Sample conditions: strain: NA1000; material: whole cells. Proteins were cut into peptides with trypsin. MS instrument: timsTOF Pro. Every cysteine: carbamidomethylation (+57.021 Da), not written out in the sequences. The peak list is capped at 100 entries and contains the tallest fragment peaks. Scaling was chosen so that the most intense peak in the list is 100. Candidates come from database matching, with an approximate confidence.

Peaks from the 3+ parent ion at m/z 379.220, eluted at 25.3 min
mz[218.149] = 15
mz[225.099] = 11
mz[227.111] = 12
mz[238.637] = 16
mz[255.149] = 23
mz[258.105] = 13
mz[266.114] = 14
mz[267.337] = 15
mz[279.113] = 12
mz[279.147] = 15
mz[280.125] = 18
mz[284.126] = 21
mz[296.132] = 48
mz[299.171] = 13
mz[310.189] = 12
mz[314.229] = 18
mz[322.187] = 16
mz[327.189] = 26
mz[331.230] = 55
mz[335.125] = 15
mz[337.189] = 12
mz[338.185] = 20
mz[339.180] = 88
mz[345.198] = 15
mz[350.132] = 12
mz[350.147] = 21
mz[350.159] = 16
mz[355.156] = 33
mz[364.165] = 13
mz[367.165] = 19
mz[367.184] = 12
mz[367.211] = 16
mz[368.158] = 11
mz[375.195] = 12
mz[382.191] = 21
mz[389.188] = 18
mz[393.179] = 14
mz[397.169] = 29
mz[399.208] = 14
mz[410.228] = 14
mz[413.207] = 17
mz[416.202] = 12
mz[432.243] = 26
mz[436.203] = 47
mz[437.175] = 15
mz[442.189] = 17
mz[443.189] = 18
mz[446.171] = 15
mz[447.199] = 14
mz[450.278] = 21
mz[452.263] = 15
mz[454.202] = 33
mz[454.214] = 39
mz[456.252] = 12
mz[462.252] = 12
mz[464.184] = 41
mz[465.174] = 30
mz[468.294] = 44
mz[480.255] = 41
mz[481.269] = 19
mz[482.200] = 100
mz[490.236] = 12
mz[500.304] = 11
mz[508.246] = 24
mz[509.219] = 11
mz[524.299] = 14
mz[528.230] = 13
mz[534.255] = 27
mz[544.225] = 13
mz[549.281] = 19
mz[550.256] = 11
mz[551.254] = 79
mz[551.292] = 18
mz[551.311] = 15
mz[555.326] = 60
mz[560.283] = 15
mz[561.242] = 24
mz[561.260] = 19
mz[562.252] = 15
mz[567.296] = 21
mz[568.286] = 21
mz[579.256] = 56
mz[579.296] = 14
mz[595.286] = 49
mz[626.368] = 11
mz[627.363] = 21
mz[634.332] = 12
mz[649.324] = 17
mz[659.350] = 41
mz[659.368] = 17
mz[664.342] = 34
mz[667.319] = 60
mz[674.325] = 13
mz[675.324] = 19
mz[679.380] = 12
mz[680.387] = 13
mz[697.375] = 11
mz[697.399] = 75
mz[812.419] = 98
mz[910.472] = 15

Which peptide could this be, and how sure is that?
ILPDAASHLAK
Certainty: near certain

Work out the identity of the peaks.
ion	m/z
y2	218.15
y3	331.23
y4	468.29
y5	555.33
y6	626.37
y7-H2O	679.38
y7	697.40
y8	812.42

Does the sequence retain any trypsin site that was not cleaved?
There are none.

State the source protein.
3-methylmercaptopropionyl-CoA dehydrogenase (CCNA_00078, A0A0H3C3Q3), residues 571 to 581.

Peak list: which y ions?
y2, y3, y4, y5, y6, y7 and y8.